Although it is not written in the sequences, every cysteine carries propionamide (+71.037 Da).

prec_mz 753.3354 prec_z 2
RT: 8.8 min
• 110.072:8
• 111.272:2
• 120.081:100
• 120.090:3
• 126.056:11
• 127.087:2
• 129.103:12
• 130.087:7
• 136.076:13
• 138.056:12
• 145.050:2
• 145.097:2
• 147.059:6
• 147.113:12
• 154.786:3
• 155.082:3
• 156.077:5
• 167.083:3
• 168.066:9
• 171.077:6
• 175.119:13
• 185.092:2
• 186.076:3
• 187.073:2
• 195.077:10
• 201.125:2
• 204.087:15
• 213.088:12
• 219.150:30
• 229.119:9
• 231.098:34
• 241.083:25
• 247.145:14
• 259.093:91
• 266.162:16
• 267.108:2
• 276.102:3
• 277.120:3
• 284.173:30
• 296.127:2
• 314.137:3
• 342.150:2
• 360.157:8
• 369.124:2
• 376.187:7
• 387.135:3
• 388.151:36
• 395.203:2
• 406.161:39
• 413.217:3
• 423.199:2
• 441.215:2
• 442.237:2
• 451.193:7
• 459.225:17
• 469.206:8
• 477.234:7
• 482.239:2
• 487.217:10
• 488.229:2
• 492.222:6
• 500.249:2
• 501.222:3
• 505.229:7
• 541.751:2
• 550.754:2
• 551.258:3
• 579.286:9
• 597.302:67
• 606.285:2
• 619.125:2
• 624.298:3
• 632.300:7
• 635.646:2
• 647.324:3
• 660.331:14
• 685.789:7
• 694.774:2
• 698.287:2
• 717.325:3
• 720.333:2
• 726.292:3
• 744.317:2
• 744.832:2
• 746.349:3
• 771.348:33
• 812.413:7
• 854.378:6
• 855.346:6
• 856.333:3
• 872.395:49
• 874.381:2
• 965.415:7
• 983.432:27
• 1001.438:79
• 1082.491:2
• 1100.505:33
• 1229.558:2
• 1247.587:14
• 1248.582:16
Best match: EEFVETCPSEHK
Probability: 99%
Calculated mass: 1504.6504 Da
Precursor error: +3.9 ppm
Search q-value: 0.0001
Protein's organism: Homo sapiens
Peak identities: 120.081 imm. F | 259.093 b2+ | 1001.438 y8+ | 597.302 y5+ | 872.395 y7+ | 406.161 b3+ | 388.151 b3-H2O+ | 231.098 a2+ | 1100.505 y9+ | 771.348 y6+ | 284.173 y2+ | 219.150 int. FV-CO | 983.432 y8-H2O+ | 241.083 b2-H2O+ | 1248.582 y10+ iso1 | 266.162 y2-H2O+ | 1247.587 y10+ | 247.145 int. FV | 129.103 y1-H2O+ | 147.113 y1+ | 487.217 b4-H2O+ | 229.119 int. VE | 579.286 y5-H2O+ | 110.072 imm. H | 376.187 int. EFV | 477.234 a4+ | 130.087 y1-NH3+ | 451.193 int. PSEH | 505.229 b4+ | 492.222 y8-H2O++ | 854.378 y7-H2O+ | 314.137 int. PSE | 167.083 int. PS-H2O | 413.217 y3+ | 276.102 int. TC | 277.120 int. EF | 501.222 y8++ | 624.298 y10++ | 551.258 y9++ iso1 | 1082.491 y9-H2O+ | 1229.558 y10-H2O+ | 267.108 int. EH | 550.754 y9++ | 395.203 y3-H2O+ | 201.125 int. VE-CO | 500.249 y4+ | 482.239 y4-H2O+ | 296.127 int. PSE-H2O | 541.751 y9-H2O++ | 185.092 int. PS

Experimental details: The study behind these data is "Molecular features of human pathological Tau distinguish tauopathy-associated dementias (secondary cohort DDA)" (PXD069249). The analysed material came from Homo sapiens. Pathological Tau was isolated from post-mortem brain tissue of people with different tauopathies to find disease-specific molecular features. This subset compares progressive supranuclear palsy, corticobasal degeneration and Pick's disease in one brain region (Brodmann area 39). The sample: material: brain tissue, Brodmann area 39; extract: sarkosyl-insoluble fraction; clinical group: progressive supranuclear palsy. The protease here was trypsin. For these measurements the instrument was Q Exactive HF and fragmentation was done by HCD.